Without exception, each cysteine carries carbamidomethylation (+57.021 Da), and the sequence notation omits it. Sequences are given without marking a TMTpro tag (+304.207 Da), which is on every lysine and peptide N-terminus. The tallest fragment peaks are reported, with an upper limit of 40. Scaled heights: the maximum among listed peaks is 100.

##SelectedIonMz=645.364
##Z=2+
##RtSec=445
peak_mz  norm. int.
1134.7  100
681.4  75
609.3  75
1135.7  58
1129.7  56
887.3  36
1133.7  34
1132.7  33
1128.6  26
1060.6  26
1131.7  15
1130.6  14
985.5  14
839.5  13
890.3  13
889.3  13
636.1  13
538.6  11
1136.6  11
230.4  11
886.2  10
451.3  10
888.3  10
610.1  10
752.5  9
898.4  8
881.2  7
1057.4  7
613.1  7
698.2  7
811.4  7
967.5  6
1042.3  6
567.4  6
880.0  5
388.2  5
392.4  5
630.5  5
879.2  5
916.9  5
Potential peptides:
#1 SSSDASK [high]
Modifications: only the fixed ones; Intensity explained: 26%; From protein: Filamin-B (Flnb, Q80X90); Residues: 2508-2514; Observed mass: 1288.713 Da; Order not fixed by the main ion series: S2-D4
Assignments:
b(1)	392.4
y(1) or a(2)	451.3
y(2)	538.6
y(3)	609.3
b(4)	681.4
b(5)	752.5
b(6)	839.5
y(6)	898.4

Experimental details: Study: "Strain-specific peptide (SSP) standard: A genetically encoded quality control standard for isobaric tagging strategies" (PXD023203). Organism of origin: Mus musculus. Experimental condition: material: liver; mixed channels: liver from 8 mouse strains (129S1/SvImJ, A/J, C57BL/6J, CAST/EiJ, NOD/ShiLtJ, NZO/HlLtJ, PWK/PhJ, WSB/EiJ). The proteins had been digested by trypsin. For these measurements the instrument was Orbitrap Eclipse and fragmentation was done by CID. Expect fragment mass errors of up to 0.5 m/z.